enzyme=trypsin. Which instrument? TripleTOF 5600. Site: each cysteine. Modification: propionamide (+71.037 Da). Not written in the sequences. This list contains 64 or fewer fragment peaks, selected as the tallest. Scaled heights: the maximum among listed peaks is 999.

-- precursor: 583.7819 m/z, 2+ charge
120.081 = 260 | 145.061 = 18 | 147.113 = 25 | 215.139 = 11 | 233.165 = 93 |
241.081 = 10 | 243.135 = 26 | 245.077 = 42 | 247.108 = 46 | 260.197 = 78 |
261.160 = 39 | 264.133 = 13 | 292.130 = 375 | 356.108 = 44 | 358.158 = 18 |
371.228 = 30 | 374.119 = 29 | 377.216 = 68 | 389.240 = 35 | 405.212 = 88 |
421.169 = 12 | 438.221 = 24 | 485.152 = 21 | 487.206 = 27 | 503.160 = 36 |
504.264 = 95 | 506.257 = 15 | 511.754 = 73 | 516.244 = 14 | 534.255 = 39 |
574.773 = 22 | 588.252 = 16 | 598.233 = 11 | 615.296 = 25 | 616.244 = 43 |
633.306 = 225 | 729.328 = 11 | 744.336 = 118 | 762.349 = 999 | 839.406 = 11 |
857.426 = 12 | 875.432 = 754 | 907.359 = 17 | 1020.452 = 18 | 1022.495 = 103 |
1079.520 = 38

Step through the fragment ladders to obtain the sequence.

Converting the precursor at m/z 583.7819 (2+) to neutral mass gives 1165.549 Da.

y series read C-terminus first; origin at water plus a proton (19.018):
y1 147.113: +128.095 = K
y2 260.197: +113.084 = L/I
y3 389.240: +129.043 = E
y4 504.264: +115.024 = D
y5 633.306: +129.042 = E
y6 762.349: +129.043 = E
y7 875.432: +113.083 = L/I
y8 1022.495: +147.063 = F
y9 1079.520: +57.025 = G
Going from the last y ion to the whole peptide (MH+): 87.04 = S

b ladder, starting at 1.007 for a proton, read from the N-terminus:
b2 145.061: +144.054 = a gap that may be G + S (this step gives no order)
b3 292.130: +147.069 = F
b4 405.212: +113.082 = L/I
b5 534.255: +129.043 = E
b? 907.359: +373.104 = residues left unassigned
b? 1020.452: +113.093 = L/I
From: last b ion; to: whole peptide (MH+ - H2O); difference: 128.09 = K

Peptide match SGFIEEDELK; calc. mass 1165.550 Da. The ladders do not distinguish L from I.

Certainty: near certain, 99%
Assignments: 762.349 (y6), 875.432 (y7), 292.130 (b3), 120.081 (F immonium), 633.306 (y5), 744.336 (y6-H2O), 1022.495 (y8), 504.264 (y4), 233.165 (internal FI-CO), 405.212 (b4), 260.197 (y2), 511.754 (y8 2+), 377.216 (a4), 356.108 (internal EED-H2O), 245.077 (internal ED), 534.255 (b5), 261.160 (internal FI), 1079.520 (y9), 503.160 (internal EEDE), 389.240 (y3), 371.228 (y3-H2O), 374.119 (internal EED), 243.135 (internal IE), 147.113 (y1), 615.296 (y5-H2O), 438.221 (y7 2+), 574.773 (precursor-H2O 2+), 145.061 (b2), 1020.452 (b9), 358.158 (internal DEL), 907.359 (b8), 506.257 (a5), 516.244 (b5-H2O), 264.133 (a3), 857.426 (y7-H2O), 215.139 (internal IE-CO)